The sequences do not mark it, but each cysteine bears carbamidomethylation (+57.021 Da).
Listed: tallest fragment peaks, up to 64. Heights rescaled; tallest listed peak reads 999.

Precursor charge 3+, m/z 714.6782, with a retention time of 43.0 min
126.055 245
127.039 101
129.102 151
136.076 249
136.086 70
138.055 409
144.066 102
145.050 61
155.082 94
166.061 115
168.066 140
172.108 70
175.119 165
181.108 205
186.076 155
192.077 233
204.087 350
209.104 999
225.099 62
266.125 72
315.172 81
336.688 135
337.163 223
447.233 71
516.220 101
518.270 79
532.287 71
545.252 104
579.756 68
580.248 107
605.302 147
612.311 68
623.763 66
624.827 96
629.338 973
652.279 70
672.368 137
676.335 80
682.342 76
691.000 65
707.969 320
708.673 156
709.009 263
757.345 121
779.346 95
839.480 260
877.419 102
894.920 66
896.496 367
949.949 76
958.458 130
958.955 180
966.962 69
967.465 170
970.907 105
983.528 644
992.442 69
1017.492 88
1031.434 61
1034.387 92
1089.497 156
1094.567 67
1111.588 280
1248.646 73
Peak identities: 175.12 -> y1, 532.29 -> y6, 629.34 -> y7, 315.17 -> y7^2+, 839.48 -> y9, 896.50 -> y10, 983.53 -> y11, 1111.59 -> y12, 1248.65 -> y13, 624.83 -> y13^2+, 682.34 -> y14^2+, 967.47 -> y19^2+, 691.00 -> y20^3+, 209.10 -> b2, 337.16 -> b3, 779.35 -> b7, 1031.43 -> b9, 516.22 -> b9^2+, 580.25 -> b10^2+, 623.76 -> b11^2+, 652.28 -> b12^2+, 757.35 -> b14^2+, 612.31 -> y7-NH3, 1094.57 -> y12-NH3, 894.92 -> y18-NH3^2+, 958.46 -> y19-H2O^2+, 958.96 -> y19-NH3^2+, 181.11 -> a2, 708.67 -> prec-H2O^3+, 155.08 -> internal GP, 266.13 -> internal HQ, 709.01 -> prec-H2O^3+ 13C
Candidate: AHQQNAEN(+0.98)HQSGPIPGGSGVR
Estimated confidence: high
Runners-up: nothing close
Modifications: deamidation on N8
Error: +6.0 ppm
Bonds covered: 12 of 20
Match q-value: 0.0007
Order not fixed by the main ion series: Q4-E7, P13-I14, G16-V20

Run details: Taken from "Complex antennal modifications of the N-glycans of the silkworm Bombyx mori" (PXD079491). The sample under study is from Bombyx mori. Sample details: extract: HILIC glycopeptide enrichment, trypsin in-solution digest. Proteins were digested with trypsin. Fragmentation by HCD; spectra measured on Q Exactive HF.